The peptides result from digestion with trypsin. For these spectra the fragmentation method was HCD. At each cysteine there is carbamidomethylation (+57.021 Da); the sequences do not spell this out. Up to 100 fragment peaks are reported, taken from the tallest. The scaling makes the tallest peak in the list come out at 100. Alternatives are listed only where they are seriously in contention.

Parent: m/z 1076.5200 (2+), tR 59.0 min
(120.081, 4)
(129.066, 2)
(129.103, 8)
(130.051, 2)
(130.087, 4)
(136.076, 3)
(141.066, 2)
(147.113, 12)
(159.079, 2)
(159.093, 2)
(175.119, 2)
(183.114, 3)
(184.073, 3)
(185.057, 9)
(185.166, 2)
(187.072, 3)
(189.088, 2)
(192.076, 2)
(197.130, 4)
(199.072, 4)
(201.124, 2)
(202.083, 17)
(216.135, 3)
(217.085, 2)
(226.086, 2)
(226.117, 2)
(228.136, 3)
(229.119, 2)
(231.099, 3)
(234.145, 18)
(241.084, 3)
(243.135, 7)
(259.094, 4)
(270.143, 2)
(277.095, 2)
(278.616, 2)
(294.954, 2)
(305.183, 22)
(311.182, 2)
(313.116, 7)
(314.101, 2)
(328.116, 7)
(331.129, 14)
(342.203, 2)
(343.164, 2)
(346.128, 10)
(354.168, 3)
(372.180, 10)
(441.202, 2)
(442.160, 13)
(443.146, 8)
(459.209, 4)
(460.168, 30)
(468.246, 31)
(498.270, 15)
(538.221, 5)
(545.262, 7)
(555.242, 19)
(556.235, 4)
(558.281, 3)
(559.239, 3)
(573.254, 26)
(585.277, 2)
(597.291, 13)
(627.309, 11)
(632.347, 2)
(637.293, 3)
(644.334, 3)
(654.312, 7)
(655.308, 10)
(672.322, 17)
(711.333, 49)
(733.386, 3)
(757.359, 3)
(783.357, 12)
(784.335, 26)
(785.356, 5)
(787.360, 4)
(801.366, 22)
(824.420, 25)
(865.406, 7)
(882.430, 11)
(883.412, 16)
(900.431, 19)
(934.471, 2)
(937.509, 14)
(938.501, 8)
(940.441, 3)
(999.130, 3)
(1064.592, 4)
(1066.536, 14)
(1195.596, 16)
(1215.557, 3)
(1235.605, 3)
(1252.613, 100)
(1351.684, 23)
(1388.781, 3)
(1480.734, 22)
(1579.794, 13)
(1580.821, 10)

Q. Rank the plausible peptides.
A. NSEQ(deam)IVEVGEELINEYASK (99%)

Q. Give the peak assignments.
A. 129.103 (y1-H2O), 130.087 (y1-NH3), 136.076 (imm. Y), 141.066 (internal AS-H2O), 147.113 (y1), 159.079 (internal AS), 184.073 (b2-H2O), 185.057 (b2-NH3), 187.072 (internal GE), 189.088 (internal SE-CO), 199.072 (internal SE-H2O), 201.124 (internal VE-CO), 202.083 (b2), 216.135 (y2-H2O), 217.085 (internal SE), 228.136 (internal IN), 229.119 (internal VE), 231.099 (internal EQ(deam)-CO), 234.145 (y2), 241.084 (internal EQ(deam)-H2O), 243.135 (internal Q(deam)I), 259.094 (internal EQ(deam)), 305.183 (y3), 313.116 (b3-H2O), 314.101 (b3-NH3), 328.116 (internal SEQ(deam)-H2O), 331.129 (b3), 342.203 (internal Q(deam)IV), 346.128 (internal SEQ(deam)), 354.168 (internal EQ(deam)I-H2O), 372.180 (internal EQ(deam)I), 442.160 (b4-H2O), 443.146 (b4-NH3), 459.209 (internal SEQ(deam)I), 460.168 (b4), 468.246 (y4), 545.262 (a5), 555.242 (b5-H2O), 556.235 (b5-NH3), 573.254 (b5), 597.291 (y5), 654.312 (b6-H2O), 672.322 (b6), 711.333 (y6), 783.357 (b7-H2O), 784.335 (b7-NH3), 801.366 (b7), 824.420 (y7), 882.430 (b8-H2O), 883.412 (b8-NH3), 900.431 (b8), 937.509 (y8), 940.441 (b9-NH3), 1066.536 (y9), 1195.596 (y10), 1215.557 (b11), 1252.613 (y11), 1351.684 (y12), 1480.734 (y13), 1579.794 (y14)